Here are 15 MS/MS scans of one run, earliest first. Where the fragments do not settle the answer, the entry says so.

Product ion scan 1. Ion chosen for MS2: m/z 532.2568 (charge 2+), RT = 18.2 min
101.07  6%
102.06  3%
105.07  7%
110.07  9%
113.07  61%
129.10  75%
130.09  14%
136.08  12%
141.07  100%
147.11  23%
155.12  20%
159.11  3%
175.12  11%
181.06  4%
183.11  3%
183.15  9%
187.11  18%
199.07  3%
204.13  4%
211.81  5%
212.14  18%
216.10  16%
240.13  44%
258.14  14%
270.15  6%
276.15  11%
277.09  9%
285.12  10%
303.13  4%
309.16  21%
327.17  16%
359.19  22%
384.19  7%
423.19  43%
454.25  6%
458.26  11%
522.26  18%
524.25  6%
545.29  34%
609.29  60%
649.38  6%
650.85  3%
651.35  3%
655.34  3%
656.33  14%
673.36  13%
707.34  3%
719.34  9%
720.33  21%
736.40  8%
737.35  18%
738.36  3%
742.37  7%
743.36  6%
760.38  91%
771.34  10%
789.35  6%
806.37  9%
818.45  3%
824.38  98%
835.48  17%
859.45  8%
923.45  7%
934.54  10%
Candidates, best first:
1. [+26.0157]-GGVSQSVM[+15.9949]EK [very likely]
Modified residues: an acetaldehyde adduct on the N-terminus and oxidation on M8
Monoisotopic mass: 1062.5016 Da
Error: -2.4 ppm
Bonds covered: 8 of 9
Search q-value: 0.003
Protein: (R)-2-hydroxy-4-methylpentanoate CoA-transferase (hadA, Q5U921)
Location: 149-158
Interpreted peaks:
- 147.11: y1
- 276.15: y2
- 423.19: y3
- 522.26: y4
- 609.29: y5
- 737.35: y6
- 824.38: y7
- 923.45: y8
- 141.07: b2
- 240.13: b3
- 327.17: b4
- 129.10: y1-H2O
- 130.09: y1-NH3
- 258.14: y2-H2O
- 359.19: y3-CH4SO
- 458.26: y4-CH4SO
- 545.29: y5-CH4SO
- 673.36: y6-CH4SO
- 719.34: y6-H2O
- 720.33: y6-NH3
- 760.38: y7-CH4SO
- 806.37: y7-H2O
- 859.45: y8-CH4SO
- 309.16: b4-H2O
- 524.25: b6-H2O
- 771.34: b8-NH3
- 113.07: a2
- 212.14: a3
- 159.11: int. VS-CO
- 187.11: int. VS
- 216.10: int. SQ
- 277.09: int. M[+15.9949]E
- 285.12: int. SQS-H2O
- 303.13: int. SQS
- 101.07: imm Q
- 102.06: imm E

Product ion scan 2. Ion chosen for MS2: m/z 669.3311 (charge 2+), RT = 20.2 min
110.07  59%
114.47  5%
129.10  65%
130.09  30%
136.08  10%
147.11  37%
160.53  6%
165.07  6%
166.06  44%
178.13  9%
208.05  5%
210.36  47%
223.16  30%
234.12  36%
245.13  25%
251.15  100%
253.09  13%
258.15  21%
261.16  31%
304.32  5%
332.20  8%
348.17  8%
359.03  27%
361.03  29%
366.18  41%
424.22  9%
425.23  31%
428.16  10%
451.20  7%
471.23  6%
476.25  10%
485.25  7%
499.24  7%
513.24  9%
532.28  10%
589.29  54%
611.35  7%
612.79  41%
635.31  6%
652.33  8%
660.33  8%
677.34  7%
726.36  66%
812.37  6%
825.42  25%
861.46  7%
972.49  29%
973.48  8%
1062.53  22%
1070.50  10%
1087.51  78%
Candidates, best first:
1. LHN[+0.9840]FVHGGAQEK [near certain]
Modified residues: deamidation on N3
Monoisotopic mass: 1336.6524 Da
Error: -3.5 ppm
Bonds covered: 8 of 11
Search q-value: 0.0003
Protein: Cysteine desulfurase IscS (iscS2, Q18BE4)
Location: 223-234
Interpreted peaks:
- 147.11: y1
- 532.28: y5
- 589.29: y6
- 726.36: y7
- 825.42: y8
- 972.49: y9
- 1087.51: y10
- 612.79: y11++
- 251.15: b2
- 366.18: b3
- 513.24: b4
- 129.10: y1-H2O
- 130.09: y1-NH3
- 258.15: y2-H2O
- 1070.50: y10-NH3
- 348.17: b3-H2O
- 223.16: a2
- 485.25: a4
- 660.33: p-H2O++
- 253.09: int. HN[+0.9840]
- 110.07: imm H

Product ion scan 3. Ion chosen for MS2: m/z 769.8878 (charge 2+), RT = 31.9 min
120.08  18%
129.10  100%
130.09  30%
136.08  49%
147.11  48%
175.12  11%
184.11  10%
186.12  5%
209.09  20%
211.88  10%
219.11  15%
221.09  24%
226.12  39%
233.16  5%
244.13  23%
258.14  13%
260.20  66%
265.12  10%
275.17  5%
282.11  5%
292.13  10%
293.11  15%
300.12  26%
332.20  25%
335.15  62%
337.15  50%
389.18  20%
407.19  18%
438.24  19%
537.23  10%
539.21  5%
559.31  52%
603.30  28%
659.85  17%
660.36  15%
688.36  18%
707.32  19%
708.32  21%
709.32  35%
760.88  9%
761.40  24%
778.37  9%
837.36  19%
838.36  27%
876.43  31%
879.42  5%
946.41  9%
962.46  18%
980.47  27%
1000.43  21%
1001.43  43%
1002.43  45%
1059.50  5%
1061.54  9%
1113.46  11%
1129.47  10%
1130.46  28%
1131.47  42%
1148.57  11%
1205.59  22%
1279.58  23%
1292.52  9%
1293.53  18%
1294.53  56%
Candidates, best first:
1. YGLGSK[+57.0215]DTTPSDIK [very likely]
Modified residues: carbamidomethylation on K6
Monoisotopic mass: 1537.7624 Da
Error: -0.9 ppm
Bonds covered: 11 of 13
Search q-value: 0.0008
Protein: Pyruvate:ferredoxin oxidoreductase (pfo, Q183B6)
Location: 362-375
Interpreted peaks:
- 147.11: y1
- 260.20: y2
- 559.31: y5
- 660.36: y6
- 761.40: y7
- 876.43: y8
- 1061.54: y9
- 1148.57: y10
- 1205.59: y11
- 603.30: y11++
- 659.85: y12++
- 688.36: y13++
- 221.09: b2
- 778.37: b7
- 879.42: b8
- 980.47: b9
- 1279.58: b12
- 129.10: y1-H2O
- 130.09: y1-NH3
- 962.46: b9-H2O
- 1059.50: b10-H2O
- 760.88: p-H2O++
- 258.14: int. LGS
- 282.11: int. PSD-H2O
- 300.12: int. PSD
- 136.08: imm Y

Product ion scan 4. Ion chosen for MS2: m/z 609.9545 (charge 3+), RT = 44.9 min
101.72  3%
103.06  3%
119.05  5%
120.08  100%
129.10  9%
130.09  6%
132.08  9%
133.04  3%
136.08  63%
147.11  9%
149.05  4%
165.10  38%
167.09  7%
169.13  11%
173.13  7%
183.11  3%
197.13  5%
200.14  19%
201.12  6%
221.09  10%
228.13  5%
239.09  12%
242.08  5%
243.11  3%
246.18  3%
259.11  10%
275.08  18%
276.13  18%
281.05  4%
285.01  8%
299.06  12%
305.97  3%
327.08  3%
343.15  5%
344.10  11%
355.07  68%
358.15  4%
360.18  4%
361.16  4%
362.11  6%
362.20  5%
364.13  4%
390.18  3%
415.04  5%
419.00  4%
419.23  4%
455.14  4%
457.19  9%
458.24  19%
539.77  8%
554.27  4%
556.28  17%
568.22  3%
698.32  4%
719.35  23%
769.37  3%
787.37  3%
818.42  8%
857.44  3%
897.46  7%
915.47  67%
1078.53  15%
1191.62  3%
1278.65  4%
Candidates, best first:
1. FQNC[+57.0215]SLYPVYH[+57.0215]GSAK [likely]
Interpreted peaks:
- 147.11: y1
- 362.20: y4
- 556.28: y5
- 719.35: y6
- 818.42: y7
- 915.47: y8
- 458.24: y8++
- 1078.53: y9
- 539.77: y9++
- 1191.62: y10
- 1278.65: y11
- 276.13: b2
- 390.18: b3
- 129.10: y1-H2O
- 130.09: y1-NH3
- 200.14: y2-H2O
- 201.12: y2-NH3
- 897.46: y8-H2O
- 259.11: b2-NH3
- 169.13: int. PV-CO
- 197.13: int. PV
- 243.11: int. QN
- 275.08: int. NC[+57.0215]
- 343.15: int. C[+57.0215]SL-H2O
- 344.10: int. NC[+57.0215]S-H2O
- 358.15: int. YH[+57.0215]
- 361.16: int. C[+57.0215]SL
- 362.11: int. NC[+57.0215]S
- 554.27: int. PVYH[+57.0215]
- 120.08: imm F
- 133.04: imm C(cam)
- 136.08: imm Y

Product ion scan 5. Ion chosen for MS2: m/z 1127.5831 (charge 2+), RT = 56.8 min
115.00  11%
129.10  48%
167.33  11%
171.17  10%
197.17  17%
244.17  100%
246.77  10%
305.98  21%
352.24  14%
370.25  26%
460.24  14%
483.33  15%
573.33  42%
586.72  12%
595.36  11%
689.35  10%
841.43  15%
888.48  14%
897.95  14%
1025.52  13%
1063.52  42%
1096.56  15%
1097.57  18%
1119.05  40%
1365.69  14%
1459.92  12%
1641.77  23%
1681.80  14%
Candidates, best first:
1. KQIIENAC[+57.0215]TVAHSLDISEPK picked at isotope +1 [very likely]
Modified residues: carbamidomethylation on C8
Monoisotopic mass: 2252.1471 Da
Bonds covered: 9 of 19
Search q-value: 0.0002
Protein: Phosphate butyryltransferase (ptb, Q18CK4)
Location: 153-172
Interpreted peaks:
- 244.17: y2
- 460.24: y4
- 573.33: y5
- 888.48: y8
- 1025.52: y9
- 1096.56: y10
- 1641.77: y15
- 370.25: b3
- 483.33: b4
- 1365.69: b12
- 129.10: y1-H2O
- 352.24: b3-H2O
- 595.36: b5-NH3
- 1097.57: y10 iso1

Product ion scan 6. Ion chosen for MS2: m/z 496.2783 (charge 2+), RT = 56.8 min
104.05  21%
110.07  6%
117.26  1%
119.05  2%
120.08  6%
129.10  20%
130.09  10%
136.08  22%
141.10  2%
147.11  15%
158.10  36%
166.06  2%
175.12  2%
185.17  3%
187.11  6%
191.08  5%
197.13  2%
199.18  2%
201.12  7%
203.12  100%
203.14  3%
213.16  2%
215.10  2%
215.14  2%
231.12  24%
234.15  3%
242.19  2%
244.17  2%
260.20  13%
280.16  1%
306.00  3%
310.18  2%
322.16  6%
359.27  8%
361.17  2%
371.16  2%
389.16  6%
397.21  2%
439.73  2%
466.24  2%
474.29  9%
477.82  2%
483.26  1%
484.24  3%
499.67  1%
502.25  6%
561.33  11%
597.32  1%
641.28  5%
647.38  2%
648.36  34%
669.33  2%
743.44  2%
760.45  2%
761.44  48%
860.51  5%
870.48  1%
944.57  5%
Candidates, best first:
1. MVISSN[+0.9840]VLK [near certain]
Modified residues: deamidation on N6
Monoisotopic mass: 990.5420 Da
Error: +0.1 ppm
Bonds covered: 8 of 8
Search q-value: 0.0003
Protein: Acyl-CoA dehydrogenase, short-chain specific (acdB, Q188I5)
Location: 369-377
Interpreted peaks:
- 147.11: y1
- 260.20: y2
- 359.27: y3
- 474.29: y4
- 561.33: y5
- 648.36: y6
- 761.44: y7
- 860.51: y8
- 231.12: b2
- 129.10: y1-H2O
- 130.09: y1-NH3
- 242.19: y2-H2O
- 743.44: y7-H2O
- 203.12: a2
- 185.17: int. VI-CO
- 187.11: int. N[+0.9840]V-CO
- 201.12: int. IS
- 213.16: int. VI
- 215.10: int. N[+0.9840]V
- 389.16: int. SSN[+0.9840]V
- 104.05: imm M

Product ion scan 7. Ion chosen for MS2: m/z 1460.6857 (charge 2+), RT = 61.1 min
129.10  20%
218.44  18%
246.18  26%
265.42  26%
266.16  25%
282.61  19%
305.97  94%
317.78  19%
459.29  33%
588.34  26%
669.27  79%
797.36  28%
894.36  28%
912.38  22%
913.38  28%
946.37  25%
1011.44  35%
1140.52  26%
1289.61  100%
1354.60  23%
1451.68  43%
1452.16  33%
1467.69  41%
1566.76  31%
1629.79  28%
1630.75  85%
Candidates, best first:
1. WSEEHKDVQ[+0.9840]VDIYPENMTEENVVK picked at isotope +1 [likely]
2. WSEEHKDVQVDIYPENMTEENVVK picked at isotope +2 [long shot]
A deamidated peptide is hard to tell from a heavier isotope of the unmodified one.
Interpreted peaks for the leading candidate:
- 246.18: y2
- 459.29: y4
- 588.34: y5
- 1289.61: y11
- 669.27: b5
- 797.36: b6
- 912.38: b7
- 1011.44: b8
- 1354.60: b11
- 1467.69: b12
- 1630.75: b13
- 129.10: y1-H2O
- 894.36: b7-H2O
- 1451.68: p-NH3++
- 913.38: b7 iso1

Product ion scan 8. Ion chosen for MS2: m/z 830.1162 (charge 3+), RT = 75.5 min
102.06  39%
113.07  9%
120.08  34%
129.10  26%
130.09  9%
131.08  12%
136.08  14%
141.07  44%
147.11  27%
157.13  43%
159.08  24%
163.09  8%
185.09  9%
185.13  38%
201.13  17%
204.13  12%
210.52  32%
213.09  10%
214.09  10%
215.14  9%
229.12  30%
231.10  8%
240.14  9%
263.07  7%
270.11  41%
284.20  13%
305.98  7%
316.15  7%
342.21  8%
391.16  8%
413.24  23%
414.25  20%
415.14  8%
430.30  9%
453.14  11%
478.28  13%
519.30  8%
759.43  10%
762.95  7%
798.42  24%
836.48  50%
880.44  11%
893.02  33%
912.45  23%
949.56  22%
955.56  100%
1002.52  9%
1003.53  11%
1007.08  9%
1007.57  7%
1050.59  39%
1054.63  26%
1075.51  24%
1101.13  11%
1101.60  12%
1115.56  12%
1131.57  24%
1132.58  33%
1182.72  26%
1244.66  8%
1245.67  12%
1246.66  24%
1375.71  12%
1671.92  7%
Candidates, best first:
1. GTETSDLIFENVKVPK[+57.0215]ENLLGK [toss-up]
2. GTETSDLIFENVKVPKE[+57.0215]NLLGK [long shot]
Same sequence; the site is what is uncertain.
Interpreted peaks for the leading candidate:
- 147.11: y1
- 204.13: y2
- 430.30: y4
- 955.56: y8
- 478.28: y8++
- 1054.63: y9
- 1182.72: y10
- 762.95: y13++
- 836.48: y14++
- 893.02: y15++
- 949.56: y16++
- 1007.08: y17++
- 1050.59: y18++
- 1101.13: y19++
- 159.08: b2
- 129.10: y1-H2O
- 130.09: y1-NH3
- 519.30: y9-NH3++
- 141.07: b2-H2O
- 270.11: b3-H2O
- 1075.51: b10-H2O
- 131.08: a2
- 201.13: int. DL-CO
- 213.09: int. TE-H2O
- 229.12: int. DL
- 231.10: int. TE
- 284.20: int. LLG
- 316.15: int. SDL
- 342.21: int. DLI
- 391.16: int. FEN
- 102.06: imm E
- 120.08: imm F

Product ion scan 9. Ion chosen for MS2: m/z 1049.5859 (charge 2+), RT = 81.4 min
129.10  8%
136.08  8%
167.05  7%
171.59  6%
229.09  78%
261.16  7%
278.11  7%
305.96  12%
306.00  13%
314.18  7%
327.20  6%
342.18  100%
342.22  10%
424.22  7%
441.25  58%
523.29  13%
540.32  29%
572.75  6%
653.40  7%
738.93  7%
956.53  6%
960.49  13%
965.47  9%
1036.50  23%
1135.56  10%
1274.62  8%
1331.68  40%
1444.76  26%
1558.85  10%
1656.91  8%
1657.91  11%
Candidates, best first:
1. NNIVVILGTNVDKLDEVNK picked at isotope +1 [very likely]
Modified residues: none
Monoisotopic mass: 2096.1477 Da
Bonds covered: 8 of 18
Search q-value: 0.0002
Protein: Oxidoreductase (CD630_16230, Q186H7)
Location: 523-541
Interpreted peaks:
- 261.16: y2
- 960.49: y8
- 1331.68: y12
- 1444.76: y13
- 1656.91: y15
- 229.09: b2
- 342.18: b3
- 441.25: b4
- 540.32: b5
- 653.40: b6
- 129.10: y1-H2O
- 424.22: b4-NH3
- 523.29: b5-NH3
- 738.93: b14-NH3++
- 314.18: a3
- 327.20: int. NIV
- 1657.91: y15 iso1

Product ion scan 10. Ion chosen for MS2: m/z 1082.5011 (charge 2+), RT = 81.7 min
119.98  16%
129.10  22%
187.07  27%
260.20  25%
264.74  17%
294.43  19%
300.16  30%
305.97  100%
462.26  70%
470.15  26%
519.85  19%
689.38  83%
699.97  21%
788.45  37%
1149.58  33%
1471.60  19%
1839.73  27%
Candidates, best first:
1. DAIEN[+0.9840]GADEVDM[+15.9949]VVNISDIK [very likely]
Modified residues: deamidation on N5 and oxidation on M12
Monoisotopic mass: 2162.9889 Da
Error: -0.6 ppm
Bonds covered: 7 of 19
Protein: Deoxyribose-phosphate aldolase (deoC, Q18C22)
Location: 79-98
Interpreted peaks:
- 260.20: y2
- 462.26: y4
- 689.38: y6
- 788.45: y7
- 1149.58: y10
- 187.07: b2
- 300.16: b3
- 129.10: y1-H2O

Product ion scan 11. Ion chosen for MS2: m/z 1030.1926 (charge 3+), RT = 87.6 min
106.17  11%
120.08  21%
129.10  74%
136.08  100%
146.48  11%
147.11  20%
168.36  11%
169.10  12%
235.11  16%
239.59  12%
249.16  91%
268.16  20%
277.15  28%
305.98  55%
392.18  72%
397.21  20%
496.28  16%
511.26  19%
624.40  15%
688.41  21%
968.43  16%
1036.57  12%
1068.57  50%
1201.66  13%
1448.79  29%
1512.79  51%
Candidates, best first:
1. LYDFANNNPAVEVKPVDYVNHPAIIM[+15.9949]K picked at isotope +1 [very likely]
Modified residues: oxidation on M26
Monoisotopic mass: 3086.5535 Da
Bonds covered: 6 of 26
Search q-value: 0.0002
Protein: 4-hydroxybutyrate CoA transferase (cat2, Q185L2)
Location: 275-301
Interpreted peaks:
- 147.11: y1
- 688.41: y6
- 1512.79: y13
- 1068.57: y19++
- 277.15: b2
- 392.18: b3
- 129.10: y1-H2O
- 1448.79: y13-CH4SO
- 249.16: a2
- 169.10: int. PA
- 268.16: int. PAV
- 397.21: int. PAVE
- 496.28: int. PAVEV
- 120.08: imm F
- 136.08: imm Y

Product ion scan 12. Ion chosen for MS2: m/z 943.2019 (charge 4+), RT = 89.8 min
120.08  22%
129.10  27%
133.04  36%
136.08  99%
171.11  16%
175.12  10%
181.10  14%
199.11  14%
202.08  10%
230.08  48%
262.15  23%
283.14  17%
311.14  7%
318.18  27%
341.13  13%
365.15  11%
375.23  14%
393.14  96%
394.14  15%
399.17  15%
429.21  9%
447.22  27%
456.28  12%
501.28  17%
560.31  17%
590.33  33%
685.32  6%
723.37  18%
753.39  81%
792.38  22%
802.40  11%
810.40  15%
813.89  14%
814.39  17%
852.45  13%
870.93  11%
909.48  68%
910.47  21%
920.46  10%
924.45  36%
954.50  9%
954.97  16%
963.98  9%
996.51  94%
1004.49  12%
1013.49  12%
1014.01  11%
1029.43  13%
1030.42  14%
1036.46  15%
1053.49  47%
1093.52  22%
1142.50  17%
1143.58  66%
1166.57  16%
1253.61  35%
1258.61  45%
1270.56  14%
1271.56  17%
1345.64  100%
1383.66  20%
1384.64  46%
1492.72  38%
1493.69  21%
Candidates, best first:
1. EGIRNDNDDIQ[+0.9840]IKDIVSVC[+57.0215]PTMSIENSYIEGNK picked at isotope +2 [likely]
2. EGIRNDN[+0.9840]DDIQIKDIVSVC[+57.0215]PTMSIENSYIEGNK picked at isotope +2 [long shot]
Protein: Spore coat protein (sipL, Q181G7)
Location: 329-361
Interpreted peaks for the leading candidate:
- 318.18: y3
- 447.22: y4
- 560.31: y5
- 723.37: y6
- 810.40: y7
- 924.45: y8
- 1053.49: y9
- 1166.57: y10
- 1253.61: y11
- 685.32: b6
- 1029.43: b9
- 1142.50: b10
- 1271.56: b11
- 1384.64: b12
- 814.39: b14++
- 870.93: b15++
- 920.46: b16++
- 963.98: b17++
- 1093.52: b19++
- 129.10: y1-H2O
- 429.21: y4-H2O
- 1036.46: y9-NH3
- 954.97: b17-H2O++
- 365.15: int. NSY
- 133.04: imm C(cam)
- 136.08: imm Y

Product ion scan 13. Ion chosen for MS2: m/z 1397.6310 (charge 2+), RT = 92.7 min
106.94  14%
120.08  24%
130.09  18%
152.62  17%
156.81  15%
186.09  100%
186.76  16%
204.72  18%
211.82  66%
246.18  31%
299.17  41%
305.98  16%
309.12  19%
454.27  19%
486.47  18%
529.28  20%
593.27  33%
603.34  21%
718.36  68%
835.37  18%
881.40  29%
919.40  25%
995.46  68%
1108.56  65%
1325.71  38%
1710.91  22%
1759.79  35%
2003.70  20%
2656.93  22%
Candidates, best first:
1. ANIFM[+15.9949]N[+0.9840]QTVEDFC[+57.0215]VLNYDDEIVK [toss-up]
2. ANIFM[+15.9949]NQ[+0.9840]TVEDFC[+57.0215]VLNYDDEIVK [long shot]
3. ANIFM[+15.9949]NQTVEDFC[+57.0215]VLNYDDEIVK picked at isotope +1 [long shot]
A deamidated peptide is hard to tell from a heavier isotope of the unmodified one.
Protein: UDP-N-acetylmuramoylalanine--D-glutamate ligase (murD, Q182Y7)
Location: 205-227
Interpreted peaks for the leading candidate:
- 246.18: y2
- 603.34: y5
- 718.36: y6
- 995.46: y8
- 1108.56: y9
- 186.09: b2
- 299.17: b3
- 593.27: b5
- 130.09: y1-NH3
- 529.28: b5-CH4SO
- 919.40: b8-H2O
- 120.08: imm F

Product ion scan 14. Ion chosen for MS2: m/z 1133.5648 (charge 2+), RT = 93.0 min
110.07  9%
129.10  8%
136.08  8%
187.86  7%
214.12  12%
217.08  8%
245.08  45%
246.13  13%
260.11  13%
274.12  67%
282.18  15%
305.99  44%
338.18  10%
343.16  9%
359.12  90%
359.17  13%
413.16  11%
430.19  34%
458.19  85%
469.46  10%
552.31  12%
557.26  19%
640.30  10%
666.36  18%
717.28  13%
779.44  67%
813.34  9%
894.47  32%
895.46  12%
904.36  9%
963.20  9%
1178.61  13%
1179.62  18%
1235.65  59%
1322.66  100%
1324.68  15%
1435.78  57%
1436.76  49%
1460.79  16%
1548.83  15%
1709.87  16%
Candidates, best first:
1. DENVVC[+57.0215]IISGGNIDINTLYR picked at isotope +1 [near certain]
Modified residues: carbamidomethylation on C6
Monoisotopic mass: 2264.1107 Da
Bonds covered: 14 of 19
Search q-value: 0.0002
Protein: L-threonine dehydratase catabolic TdcB (tdcB, Q182J9)
Location: 298-317
Interpreted peaks:
- 338.18: y2
- 552.31: y4
- 666.36: y5
- 779.44: y6
- 894.47: y7
- 1178.61: y10
- 1235.65: y11
- 1322.66: y12
- 1435.78: y13
- 1548.83: y14
- 245.08: b2
- 359.12: b3
- 458.19: b4
- 557.26: b5
- 717.28: b6
- 895.46: y16-H2O++
- 813.34: b7-NH3
- 217.08: a2
- 430.19: a4
- 214.12: int. NV
- 246.13: int. C[+57.0215]I-CO
- 260.11: int. VC[+57.0215]
- 274.12: int. C[+57.0215]I
- 343.16: int. ENV
- 136.08: imm Y
- 1179.62: y10 iso1

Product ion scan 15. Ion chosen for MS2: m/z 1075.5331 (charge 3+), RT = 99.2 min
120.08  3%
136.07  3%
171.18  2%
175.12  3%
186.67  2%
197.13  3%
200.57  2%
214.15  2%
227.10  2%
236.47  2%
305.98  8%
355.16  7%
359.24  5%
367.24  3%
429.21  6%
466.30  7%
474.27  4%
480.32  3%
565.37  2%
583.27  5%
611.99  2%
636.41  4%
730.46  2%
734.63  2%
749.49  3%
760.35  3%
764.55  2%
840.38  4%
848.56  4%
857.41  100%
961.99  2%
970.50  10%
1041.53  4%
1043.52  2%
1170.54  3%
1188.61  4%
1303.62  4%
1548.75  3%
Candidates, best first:
1. LGIPVVGIVDTNC[+57.0215]DPEQLDFAIPGNDDAIR picked at isotope +1 [toss-up]
2. LGIPVVGIVDTN[+0.9840]C[+57.0215]DPEQLDFAIPGNDDAIR [long shot]
3. LGIPVVGIVDTNC[+57.0215]DPEQ[+0.9840]LDFAIPGNDDAIR [long shot]
A deamidated peptide is hard to tell from a heavier isotope of the unmodified one.
Protein: Small ribosomal subunit protein uS2 (rpsB, Q185S8)
Location: 179-208
Interpreted peaks for the leading candidate:
- 175.12: y1
- 359.24: y3
- 474.27: y4
- 760.35: y7
- 857.41: y8
- 429.21: y8++
- 970.50: y9
- 1041.53: y10
- 1188.61: y11
- 1303.62: y12
- 480.32: b5
- 636.41: b7
- 749.49: b8
- 848.56: b9
- 840.38: y8-NH3
- 197.13: int. PV
- 227.10: int. PE
- 355.16: int. PEQ
- 367.24: int. GIPV
- 466.30: int. PVVGI
- 565.37: int. PVVGIV
- 583.27: int. PEQLD
- 120.08: imm F

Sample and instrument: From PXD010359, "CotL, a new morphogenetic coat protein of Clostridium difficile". organism=Clostridioides difficile 630. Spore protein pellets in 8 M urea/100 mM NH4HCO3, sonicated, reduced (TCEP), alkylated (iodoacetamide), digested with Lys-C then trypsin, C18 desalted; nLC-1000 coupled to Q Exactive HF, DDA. Sample details: strain: 630; material: spores; extract: total spore proteins, urea 8 M. Protein digestion was performed with trypsin. Acquisition: HCD on Q Exactive HF.